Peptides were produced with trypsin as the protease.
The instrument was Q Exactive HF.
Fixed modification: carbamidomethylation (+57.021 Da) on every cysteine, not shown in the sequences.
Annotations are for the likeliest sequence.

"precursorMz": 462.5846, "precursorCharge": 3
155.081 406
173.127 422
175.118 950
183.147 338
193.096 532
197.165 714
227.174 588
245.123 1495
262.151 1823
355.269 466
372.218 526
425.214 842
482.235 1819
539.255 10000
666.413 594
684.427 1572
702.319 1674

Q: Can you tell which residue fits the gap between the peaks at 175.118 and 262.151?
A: The gap equals 87.033 and corresponds to serine (S), which has a residue mass of 87.032.

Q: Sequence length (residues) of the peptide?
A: 12 residues.

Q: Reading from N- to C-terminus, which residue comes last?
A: R, arginine.

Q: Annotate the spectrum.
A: y(1) +R (175.118), y(2) +S (262.151), y(3) +Y (425.214), y(4) +G (482.235), y(5) +G (539.255), y(6) +Y (702.319), b(3) +KII (355.269), b(6) +IDT (684.427), y(2)-NH3 (245.123), b(6)-H2O (666.413), internal-II (227.174)

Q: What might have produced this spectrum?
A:
1. KIIIDTYGGYSR	0.99